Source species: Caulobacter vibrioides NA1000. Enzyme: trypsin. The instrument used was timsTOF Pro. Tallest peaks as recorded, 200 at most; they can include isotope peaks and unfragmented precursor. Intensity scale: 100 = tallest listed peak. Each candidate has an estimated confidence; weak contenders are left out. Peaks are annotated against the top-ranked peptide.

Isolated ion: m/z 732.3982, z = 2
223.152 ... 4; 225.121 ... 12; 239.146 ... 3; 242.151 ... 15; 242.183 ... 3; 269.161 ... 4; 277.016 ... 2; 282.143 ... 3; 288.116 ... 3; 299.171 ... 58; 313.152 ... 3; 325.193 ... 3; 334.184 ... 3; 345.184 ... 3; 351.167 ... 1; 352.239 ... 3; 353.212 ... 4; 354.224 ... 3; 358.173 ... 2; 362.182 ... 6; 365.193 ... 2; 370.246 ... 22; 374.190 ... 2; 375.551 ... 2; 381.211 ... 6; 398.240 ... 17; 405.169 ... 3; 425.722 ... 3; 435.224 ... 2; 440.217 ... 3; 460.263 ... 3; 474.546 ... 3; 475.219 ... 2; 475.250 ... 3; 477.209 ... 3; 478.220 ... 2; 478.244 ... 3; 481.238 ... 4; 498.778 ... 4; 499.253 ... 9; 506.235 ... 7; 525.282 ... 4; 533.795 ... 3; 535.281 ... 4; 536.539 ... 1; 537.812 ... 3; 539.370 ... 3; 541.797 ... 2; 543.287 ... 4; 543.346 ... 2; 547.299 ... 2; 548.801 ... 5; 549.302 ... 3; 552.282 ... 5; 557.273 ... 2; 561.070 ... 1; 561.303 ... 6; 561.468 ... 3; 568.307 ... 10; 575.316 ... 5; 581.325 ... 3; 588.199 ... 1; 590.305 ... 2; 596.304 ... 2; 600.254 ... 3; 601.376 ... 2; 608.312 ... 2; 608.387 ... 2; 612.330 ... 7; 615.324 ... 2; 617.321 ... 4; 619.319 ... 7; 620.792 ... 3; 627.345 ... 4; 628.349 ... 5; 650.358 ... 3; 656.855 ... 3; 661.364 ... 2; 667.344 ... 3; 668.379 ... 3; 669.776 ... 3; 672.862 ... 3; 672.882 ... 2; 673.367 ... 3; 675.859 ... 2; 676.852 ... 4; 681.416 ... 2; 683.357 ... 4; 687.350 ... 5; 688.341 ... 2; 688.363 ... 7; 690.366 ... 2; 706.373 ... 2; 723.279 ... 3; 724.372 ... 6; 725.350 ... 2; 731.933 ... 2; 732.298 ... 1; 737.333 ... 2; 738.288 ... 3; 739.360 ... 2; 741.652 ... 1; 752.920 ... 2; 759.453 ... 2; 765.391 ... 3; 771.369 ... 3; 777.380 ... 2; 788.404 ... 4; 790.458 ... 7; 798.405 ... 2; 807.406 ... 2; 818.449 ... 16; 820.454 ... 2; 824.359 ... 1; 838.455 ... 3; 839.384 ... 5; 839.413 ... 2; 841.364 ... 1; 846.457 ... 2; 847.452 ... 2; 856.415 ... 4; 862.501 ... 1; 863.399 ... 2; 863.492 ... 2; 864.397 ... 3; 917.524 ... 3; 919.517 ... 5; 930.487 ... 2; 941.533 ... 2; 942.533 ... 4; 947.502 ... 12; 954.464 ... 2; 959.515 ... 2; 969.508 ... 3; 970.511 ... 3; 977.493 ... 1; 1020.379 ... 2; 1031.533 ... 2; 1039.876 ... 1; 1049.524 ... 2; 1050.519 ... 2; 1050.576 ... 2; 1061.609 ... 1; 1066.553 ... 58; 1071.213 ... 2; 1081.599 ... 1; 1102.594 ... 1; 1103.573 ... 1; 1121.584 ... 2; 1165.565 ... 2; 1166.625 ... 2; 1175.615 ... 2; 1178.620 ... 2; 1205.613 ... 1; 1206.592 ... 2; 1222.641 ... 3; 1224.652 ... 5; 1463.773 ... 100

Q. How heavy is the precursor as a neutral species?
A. Taking the proton mass 1.00728 off the m/z and then multiplying by 2 gives 1462.782 Da.

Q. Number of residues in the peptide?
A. 13 residues in total.

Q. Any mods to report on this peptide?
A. Negative.

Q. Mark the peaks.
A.
499.253	y4
627.345	y5
856.415	y7
969.508	y8
1066.553	y9
1222.641	y11
675.859	y12^2
242.151	b2
299.171	b3
398.240	b4
1102.594	b10
672.862	b12^2
481.238	y4-18
725.350	y6-17
839.384	y7-17
1049.524	y9-17
1205.613	y11-17
667.344	y12-17^2
225.121	b2-17
282.143	b3-17
381.211	b4-17
543.287	b10-17^2
370.246	a4
358.173	int NDK
440.217	int PIND
568.307	int PINDK
673.367	b12^2+i
970.511	y8+i

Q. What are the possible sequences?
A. LQGVPINDKHIET (99%)

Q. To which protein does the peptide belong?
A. DNA-directed RNA polymerase subunit beta' (rpoC, Q9AAU1), residues 1239 to 1251.

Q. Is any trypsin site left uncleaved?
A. Missed after K9; count 1.

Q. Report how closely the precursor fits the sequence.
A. The m/z calculates to 732.3963, so the error is +2.6 ppm.

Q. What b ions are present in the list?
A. b2, b3, b4, b10 and b12.